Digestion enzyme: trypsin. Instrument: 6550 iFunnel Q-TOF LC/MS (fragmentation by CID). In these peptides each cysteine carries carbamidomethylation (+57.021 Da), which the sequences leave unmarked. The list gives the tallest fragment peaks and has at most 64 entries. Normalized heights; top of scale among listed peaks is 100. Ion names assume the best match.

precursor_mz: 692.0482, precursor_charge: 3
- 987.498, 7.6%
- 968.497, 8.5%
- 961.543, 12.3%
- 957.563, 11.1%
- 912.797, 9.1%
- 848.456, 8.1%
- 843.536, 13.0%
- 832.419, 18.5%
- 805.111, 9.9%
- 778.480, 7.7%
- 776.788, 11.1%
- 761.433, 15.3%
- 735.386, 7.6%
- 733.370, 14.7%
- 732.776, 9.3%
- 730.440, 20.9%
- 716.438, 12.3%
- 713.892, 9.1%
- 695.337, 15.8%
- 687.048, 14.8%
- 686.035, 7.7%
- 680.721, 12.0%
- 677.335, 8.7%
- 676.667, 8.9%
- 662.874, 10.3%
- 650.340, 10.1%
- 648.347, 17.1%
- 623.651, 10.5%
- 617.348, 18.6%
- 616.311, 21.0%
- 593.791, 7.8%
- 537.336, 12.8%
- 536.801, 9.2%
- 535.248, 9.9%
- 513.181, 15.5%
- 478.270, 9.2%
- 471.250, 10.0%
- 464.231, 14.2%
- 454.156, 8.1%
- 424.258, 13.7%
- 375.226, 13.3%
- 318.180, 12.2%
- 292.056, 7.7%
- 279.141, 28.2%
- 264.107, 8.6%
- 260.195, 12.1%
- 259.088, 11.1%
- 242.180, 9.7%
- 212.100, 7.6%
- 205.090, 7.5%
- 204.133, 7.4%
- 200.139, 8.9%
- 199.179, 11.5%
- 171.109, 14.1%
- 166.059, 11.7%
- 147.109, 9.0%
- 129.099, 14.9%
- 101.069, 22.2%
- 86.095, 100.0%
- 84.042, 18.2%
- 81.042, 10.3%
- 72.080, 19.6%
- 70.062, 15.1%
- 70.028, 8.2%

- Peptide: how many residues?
  Length: 17 residues.

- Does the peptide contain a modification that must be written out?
  The answer is yes: formylation on the N-terminus.

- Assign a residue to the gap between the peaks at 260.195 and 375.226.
  Subtraction gives 115.031, which matches the residue mass of aspartate (D) (115.027).

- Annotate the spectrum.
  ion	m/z
imm. L/I	86.095
b2	279.141
b10^2	616.311
y6	730.440
y5	617.348
b5	648.347
b6	761.433
y3	375.226
y2	260.195
b1	166.059
y8	957.563
y12^2	713.892
prec-H2O^3	686.035

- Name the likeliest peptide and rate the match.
  [Formyl]-HILQQLQNNNIIELDLK [strong, 85%]

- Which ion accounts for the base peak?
  m/z 86.095 represents imm. L/I, namely the immonium ion of leucine or isoleucine.